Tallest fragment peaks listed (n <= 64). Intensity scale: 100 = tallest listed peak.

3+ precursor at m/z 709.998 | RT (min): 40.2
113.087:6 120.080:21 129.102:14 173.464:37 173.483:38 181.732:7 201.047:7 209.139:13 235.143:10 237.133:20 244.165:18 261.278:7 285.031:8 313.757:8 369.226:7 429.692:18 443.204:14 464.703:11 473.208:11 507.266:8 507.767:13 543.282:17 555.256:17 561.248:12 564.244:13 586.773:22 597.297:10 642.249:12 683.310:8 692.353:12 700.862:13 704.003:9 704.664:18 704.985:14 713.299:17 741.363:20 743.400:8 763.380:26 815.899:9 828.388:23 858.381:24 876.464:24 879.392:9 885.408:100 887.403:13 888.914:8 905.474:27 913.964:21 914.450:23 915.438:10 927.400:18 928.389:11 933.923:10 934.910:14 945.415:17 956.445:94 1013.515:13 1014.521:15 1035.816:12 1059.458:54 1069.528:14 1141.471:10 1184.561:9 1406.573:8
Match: HVDPDFFSNLAGSGSHSEPK, very strong
Modified residues: none | Formula: C93H134N26O32 | Calculated mass: 2126.9657 Da | Share of listed intensity explained: 50% | Source protein: Reticulon-like protein (rtn1, B6JZ25) | Neutral mass: 2126.972 Da | Residues whose order the peaks leave open: H1-V2, P4-D5, G14-S15, H16-E18, P19-K20
Annotated peaks:
y2: 244.165
y5: 597.297
y7: 741.363
y8: 828.388
y9: 885.408
y9++: 443.204
y10: 956.445
y11: 1069.528
y17++: 888.914
b2: 237.133
b5: 564.244
b7: 858.381
b7++: 429.692
b8: 945.415
b8++: 473.208
b9: 1059.458
b10++: 586.773
y1-H2O: 129.102
b8-H2O: 927.400
b18-H2O++: 933.923
a2: 209.139
prec-H2O+++: 704.003
F immonium: 120.080

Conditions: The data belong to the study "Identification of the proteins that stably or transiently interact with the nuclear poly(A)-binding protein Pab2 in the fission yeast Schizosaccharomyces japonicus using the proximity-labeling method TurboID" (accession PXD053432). organism=Schizosaccharomyces japonicus. Sample conditions: material: vegetative cells; genotype: parental strain (untagged); treatment: no bait (parental control); extract: streptavidin enrichment of biotinylated proteins. Digest: trypsin. Instrument and fragmentation method: Orbitrap Fusion, HCD.